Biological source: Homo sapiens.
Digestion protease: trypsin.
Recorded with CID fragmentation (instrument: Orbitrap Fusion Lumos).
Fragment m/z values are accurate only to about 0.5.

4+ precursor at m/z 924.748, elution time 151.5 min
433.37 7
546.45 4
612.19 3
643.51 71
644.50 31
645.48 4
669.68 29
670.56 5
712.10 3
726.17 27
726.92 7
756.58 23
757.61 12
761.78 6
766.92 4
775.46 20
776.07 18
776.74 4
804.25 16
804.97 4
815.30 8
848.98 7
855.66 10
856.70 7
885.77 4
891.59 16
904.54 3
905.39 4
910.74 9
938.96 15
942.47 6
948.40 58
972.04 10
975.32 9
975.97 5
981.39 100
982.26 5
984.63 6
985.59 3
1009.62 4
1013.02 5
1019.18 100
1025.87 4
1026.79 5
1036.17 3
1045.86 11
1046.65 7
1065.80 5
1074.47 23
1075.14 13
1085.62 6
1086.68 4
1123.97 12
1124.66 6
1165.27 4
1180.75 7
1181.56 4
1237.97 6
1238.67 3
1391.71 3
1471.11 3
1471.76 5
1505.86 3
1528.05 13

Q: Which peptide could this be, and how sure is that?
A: [+229.1629]-EAEAGPAETHDLVGPELTSGHNTQGLVLPLGK[+229.1629] (confidence 99%)

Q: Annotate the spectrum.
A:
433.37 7 y2
546.45 4 y3
612.19 3 unknown
643.51 71 y4
644.50 31 y4 13C
645.48 4 unknown
669.68 29 b11++
670.56 5 unknown
712.10 3 unknown
726.17 27 b12++
726.92 7 unknown
756.58 23 y5
757.61 12 y5 13C
761.78 6 unknown
766.92 4 unknown
775.46 20 b13++
776.07 18 unknown
776.74 4 unknown
804.25 16 b14++
804.97 4 unknown
815.30 8 unknown
848.98 7 unknown
855.66 10 y6
856.70 7 y6 13C
885.77 4 unknown
891.59 16 b24+++
904.54 3 unknown
905.39 4 unknown
910.74 9 unknown
938.96 15 unknown
942.47 6 unknown
948.40 58 unknown
972.04 10 unknown
975.32 9 unknown
975.97 5 unknown
981.39 100 unknown
982.26 5 unknown
984.63 6 b8
985.59 3 b8 13C
1009.62 4 unknown
1013.02 5 unknown
1019.18 100 unknown
1025.87 4 y8
1026.79 5 unknown
1036.17 3 unknown
1045.86 11 y18++
1046.65 7 unknown
1065.80 5 unknown
1074.47 23 y19++
1075.14 13 unknown
1085.62 6 b9
1086.68 4 b9 13C
1123.97 12 y20++
1124.66 6 unknown
1165.27 4 unknown
1180.75 7 unknown
1181.56 4 unknown
1237.97 6 unknown
1238.67 3 unknown
1391.71 3 unknown
1471.11 3 unknown
1471.76 5 unknown
1505.86 3 y12
1528.05 13 unknown